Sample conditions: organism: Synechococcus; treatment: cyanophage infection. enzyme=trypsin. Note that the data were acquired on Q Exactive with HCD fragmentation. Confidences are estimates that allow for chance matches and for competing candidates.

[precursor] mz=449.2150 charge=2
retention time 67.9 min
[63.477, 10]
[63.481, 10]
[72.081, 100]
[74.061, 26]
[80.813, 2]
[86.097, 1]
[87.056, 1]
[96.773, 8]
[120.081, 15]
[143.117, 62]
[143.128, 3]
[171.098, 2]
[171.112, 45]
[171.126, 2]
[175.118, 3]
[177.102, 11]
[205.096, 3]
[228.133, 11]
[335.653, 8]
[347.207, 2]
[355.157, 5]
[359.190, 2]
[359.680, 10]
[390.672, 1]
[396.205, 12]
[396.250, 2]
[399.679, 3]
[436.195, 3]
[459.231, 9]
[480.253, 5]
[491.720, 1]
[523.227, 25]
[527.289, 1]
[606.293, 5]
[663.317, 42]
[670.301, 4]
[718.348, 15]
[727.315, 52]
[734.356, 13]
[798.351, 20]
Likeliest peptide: VAGFSNM(ox)R - 0.99
Modifications: oxidation on M7
Error: -2.2 ppm
Intensity explained: 79%
Backbone bonds with an ion: 6 of 7
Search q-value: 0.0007
Neutral mass: 896.415 Da
Specificity: one end was not made by the enzyme
Residues whose order the peaks leave open: N6-M7
Interpreted peaks: 175.118 y1 +R, 436.195 y3 +NM(ox), 523.227 y4 +S, 670.301 y5 +F, 335.653 y5++, 727.315 y6 +G, 798.351 y7 +A, 399.679 y7++, 171.112 b2 +VA, 228.133 b3 +G, 459.231 y4-CH4SO, 606.293 y5-CH4SO, 663.317 y6-CH4SO, 355.157 y6-H2O++, 734.356 y7-CH4SO, 390.672 y7-H2O++, 143.117 a2, 177.102 GF-CO internal, 205.096 GF internal, 72.081 imm V, 87.056 imm N, 120.081 imm F